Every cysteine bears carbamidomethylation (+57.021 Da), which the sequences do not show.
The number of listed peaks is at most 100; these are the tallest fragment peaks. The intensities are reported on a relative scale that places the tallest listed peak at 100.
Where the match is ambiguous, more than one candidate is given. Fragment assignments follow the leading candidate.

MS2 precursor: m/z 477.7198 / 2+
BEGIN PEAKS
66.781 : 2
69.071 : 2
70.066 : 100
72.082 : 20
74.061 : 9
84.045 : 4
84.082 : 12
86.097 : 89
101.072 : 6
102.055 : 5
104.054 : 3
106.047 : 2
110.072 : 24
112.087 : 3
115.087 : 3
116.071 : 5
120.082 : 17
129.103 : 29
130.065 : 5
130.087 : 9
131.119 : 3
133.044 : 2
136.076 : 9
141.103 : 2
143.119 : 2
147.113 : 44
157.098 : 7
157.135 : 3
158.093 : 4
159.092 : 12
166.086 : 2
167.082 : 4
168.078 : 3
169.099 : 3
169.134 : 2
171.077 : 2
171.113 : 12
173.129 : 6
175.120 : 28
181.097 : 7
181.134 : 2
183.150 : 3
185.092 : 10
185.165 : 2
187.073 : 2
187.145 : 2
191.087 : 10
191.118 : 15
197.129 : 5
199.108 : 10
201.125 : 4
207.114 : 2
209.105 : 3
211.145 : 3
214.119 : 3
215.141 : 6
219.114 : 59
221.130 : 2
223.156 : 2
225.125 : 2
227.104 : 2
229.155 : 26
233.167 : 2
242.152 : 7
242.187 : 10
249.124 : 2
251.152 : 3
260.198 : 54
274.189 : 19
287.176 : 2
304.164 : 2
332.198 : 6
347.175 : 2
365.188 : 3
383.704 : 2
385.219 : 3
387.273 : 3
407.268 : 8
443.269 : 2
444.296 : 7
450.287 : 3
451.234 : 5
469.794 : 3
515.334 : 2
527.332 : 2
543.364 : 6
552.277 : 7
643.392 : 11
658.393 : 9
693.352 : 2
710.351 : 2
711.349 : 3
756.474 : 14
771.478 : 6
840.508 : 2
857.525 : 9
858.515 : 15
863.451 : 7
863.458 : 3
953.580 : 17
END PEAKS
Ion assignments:
y(1) +R 175.120
y(2) +E 304.164
y(3) +F 451.234
y(4) +T 552.277
y(1)-NH3 158.093
a(1) 102.055
imm. T 74.061
imm. E-H2O 84.045
imm. R-NH3 112.087
imm. F 120.082
imm. W 159.092
Putative peptide: ESWTFER
Match probability: 0.90
Mods: none
Calculated mass: 953.4243 Da
Mass error: +0.8 ppm
Intensity explained: 10%
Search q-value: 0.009
Order not shown by the fragments: E1-W3

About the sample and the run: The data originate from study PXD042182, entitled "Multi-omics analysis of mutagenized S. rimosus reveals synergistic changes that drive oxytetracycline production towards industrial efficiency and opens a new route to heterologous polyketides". The biological material was derived from Streptomyces rimosus subsp. rimosus. Recorded for this sample: material: cells. Digestion was done with trypsin. Data acquired on Q Exactive HF. Note that fragments of known charge are reported as if singly charged.